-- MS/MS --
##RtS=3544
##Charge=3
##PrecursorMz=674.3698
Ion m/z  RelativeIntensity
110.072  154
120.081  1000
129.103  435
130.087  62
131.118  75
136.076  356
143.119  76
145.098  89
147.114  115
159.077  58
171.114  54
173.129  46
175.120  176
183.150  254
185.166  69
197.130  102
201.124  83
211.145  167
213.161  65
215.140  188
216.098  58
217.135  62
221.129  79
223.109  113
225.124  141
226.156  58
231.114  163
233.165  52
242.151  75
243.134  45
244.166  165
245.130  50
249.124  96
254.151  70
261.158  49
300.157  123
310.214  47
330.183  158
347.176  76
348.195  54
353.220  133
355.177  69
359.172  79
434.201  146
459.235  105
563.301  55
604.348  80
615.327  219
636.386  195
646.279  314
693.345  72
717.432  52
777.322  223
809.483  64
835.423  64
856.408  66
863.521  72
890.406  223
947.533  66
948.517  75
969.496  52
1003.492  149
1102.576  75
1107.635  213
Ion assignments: y1-H2O = 129.103 | imm(Y) = 136.076 | y1 = 147.114 | b6 = 604.348 | y7 = 809.483 | y1-NH3 = 130.087 | b7 = 717.432
Best hit: KGYLAAISASSYSYVSLLK - 0.60; something unlisted - 0.40

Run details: enzyme=trypsin. Fragmented by HCD.